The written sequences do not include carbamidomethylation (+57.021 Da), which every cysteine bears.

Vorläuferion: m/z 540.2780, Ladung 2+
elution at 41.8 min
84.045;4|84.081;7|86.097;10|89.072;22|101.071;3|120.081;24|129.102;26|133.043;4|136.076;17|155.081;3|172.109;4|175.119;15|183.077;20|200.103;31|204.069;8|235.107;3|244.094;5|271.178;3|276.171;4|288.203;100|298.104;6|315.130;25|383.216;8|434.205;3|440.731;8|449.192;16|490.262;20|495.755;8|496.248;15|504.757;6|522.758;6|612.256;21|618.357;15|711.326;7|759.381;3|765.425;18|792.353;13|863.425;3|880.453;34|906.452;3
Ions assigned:
Q-NH3 immonium 84.045
K-NH3 immonium 84.081
L/I immonium 86.097
Q immonium 101.071
F immonium 120.081
a2 172.109
y1 175.119
b2-NH3 183.077
b2 200.103
internal-QD 244.094
y2-NH3 271.178
internal-FK 276.171
y2 288.203
b3-NH3 298.104
b3 315.130
y6^2+ 383.216
y7^2+ 440.731
y4 490.262
y8-H2O^2+ 495.755
y8-NH3^2+ 496.248
y8^2+ 504.757
y5 618.357
y6 765.425
b7 792.353
y7-NH3 863.425
y7 880.453
Peptide call: AQDFKSDLR 99%
Mods: none | Elemental formula: C46H74N14O16 | Theoretical neutral mass: 1078.5407 Da | Precursor mass error: +0.7 ppm | Bonds covered: 7 of 8

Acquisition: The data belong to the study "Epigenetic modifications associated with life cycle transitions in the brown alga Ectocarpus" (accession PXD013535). The analysed material came from Ectocarpus siliculosus. Sample details: strain: Ec32; material: histones from isolated nuclei; extract: acid-extracted histones, SDS-PAGE gel band, protease digest. The proteins underwent trypsin digestion. Instrument: Q Exactive HF-X, HCD.